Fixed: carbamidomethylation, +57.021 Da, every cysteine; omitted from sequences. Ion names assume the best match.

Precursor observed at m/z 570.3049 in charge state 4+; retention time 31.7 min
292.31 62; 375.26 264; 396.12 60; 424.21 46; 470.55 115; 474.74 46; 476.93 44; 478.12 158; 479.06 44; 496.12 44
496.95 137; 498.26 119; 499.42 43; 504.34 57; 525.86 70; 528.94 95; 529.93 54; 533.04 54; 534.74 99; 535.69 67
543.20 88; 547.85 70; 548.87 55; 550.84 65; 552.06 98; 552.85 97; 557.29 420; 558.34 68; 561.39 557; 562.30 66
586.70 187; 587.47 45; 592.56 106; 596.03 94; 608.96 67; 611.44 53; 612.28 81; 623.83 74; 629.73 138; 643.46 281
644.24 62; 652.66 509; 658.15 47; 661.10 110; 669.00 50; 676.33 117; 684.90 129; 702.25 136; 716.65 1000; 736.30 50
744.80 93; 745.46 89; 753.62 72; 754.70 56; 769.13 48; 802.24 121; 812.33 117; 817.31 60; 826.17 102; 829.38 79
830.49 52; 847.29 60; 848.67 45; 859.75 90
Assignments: 375.26 y3; 478.12 b12 3+; 498.26 b4; 499.42 b4 isotope; 504.34 y4; 561.39 y5; 562.30 y5 isotope; 592.56 b16 3+; 596.03 b10 2+; 611.44 b5; 643.46 b11-H2O 2+; 652.66 b11 2+; 676.33 y6; 702.25 b19 3+ or y19-H2O 3+; 716.65 b12 2+; 744.80 b13 2+; 802.24 b14 2+; 829.38 y8-H2O; 830.49 y8-H2O isotope; 847.29 y8; 859.75 b15 2+
Suggested sequence: RLNNILEHISIQGNDGETVR
Reliability: confident
Monoisotopic mass: 2277.1826 Da
Precursor error: +3.5 ppm
Explained intensity: 53%
Bonds covered: 10 of 19
Residues the ladder does not order: R1-N4, L6-S10, T18-R20

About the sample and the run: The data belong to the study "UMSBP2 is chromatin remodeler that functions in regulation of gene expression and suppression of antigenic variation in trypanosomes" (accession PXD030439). Sample source (organism): Trypanosoma brucei. Recorded for this sample: material: cell lysate; treatment: affinity pull-down with TbUMSBP2 bait; extract: high-salt eluate, SDS-PAGE gel band, tryptic digest. Proteolysis was carried out with trypsin. Acquisition: CID on LTQ Orbitrap. Fragments were measured at unit resolution, so match them within 0.5 m/z.